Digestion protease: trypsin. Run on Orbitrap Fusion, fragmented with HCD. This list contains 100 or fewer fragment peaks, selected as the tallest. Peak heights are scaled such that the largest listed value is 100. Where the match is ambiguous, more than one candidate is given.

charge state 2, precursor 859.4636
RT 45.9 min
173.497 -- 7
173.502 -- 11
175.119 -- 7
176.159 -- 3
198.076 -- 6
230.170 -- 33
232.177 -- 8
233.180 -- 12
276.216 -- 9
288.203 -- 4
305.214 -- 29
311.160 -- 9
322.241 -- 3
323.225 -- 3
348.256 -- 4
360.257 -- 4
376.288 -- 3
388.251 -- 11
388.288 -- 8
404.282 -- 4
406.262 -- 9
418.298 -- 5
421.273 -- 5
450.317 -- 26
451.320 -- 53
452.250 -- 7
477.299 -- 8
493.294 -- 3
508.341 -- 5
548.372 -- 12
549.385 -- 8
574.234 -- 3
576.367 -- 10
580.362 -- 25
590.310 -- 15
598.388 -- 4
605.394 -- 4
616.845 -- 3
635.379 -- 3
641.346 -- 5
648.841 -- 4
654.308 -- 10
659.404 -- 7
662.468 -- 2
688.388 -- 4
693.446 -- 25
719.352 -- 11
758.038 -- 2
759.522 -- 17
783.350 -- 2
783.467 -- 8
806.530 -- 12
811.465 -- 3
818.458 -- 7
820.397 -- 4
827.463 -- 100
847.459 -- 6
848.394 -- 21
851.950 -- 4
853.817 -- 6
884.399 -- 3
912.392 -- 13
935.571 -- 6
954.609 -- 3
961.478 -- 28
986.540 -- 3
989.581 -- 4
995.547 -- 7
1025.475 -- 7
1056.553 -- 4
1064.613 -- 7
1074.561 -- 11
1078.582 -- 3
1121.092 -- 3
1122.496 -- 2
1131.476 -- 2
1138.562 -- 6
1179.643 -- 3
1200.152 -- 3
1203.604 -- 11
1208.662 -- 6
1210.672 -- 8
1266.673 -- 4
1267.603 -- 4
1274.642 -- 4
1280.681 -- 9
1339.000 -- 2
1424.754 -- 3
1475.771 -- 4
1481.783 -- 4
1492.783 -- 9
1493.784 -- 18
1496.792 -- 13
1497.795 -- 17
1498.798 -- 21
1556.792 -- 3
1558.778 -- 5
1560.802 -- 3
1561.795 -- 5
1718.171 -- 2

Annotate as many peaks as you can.
451.320,y1
580.362,y2
693.446,y3
806.530,y4
935.571,y5
1064.613,y6
1179.643,y7
1266.673,y8
452.250,b1
654.308,b3
783.350,b4
912.392,b5
1025.475,b6
1138.562,b7
1267.603,b8
590.310,b3-CH4SO
719.352,b4-CH4SO
848.394,b5-CH4SO
961.478,b6-CH4SO
1074.561,b7-CH4SO
1203.604,b8-CH4SO
884.399,a5
827.463,precursor-CH4SO 2+
305.214,cleaved tag

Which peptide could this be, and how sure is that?
* [TMTpro]-M[Oxidation]SDEEILEK[TMTpro] [very high]

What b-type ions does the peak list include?
b1, b3, b4, b5, b6, b7 and b8.

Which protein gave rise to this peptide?
Serine/threonine-protein kinase PAK 1 (Pak1, P35465), residues 247 to 255.

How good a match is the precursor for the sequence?
theoretical_mz=859.4623; error=+1.5 ppm.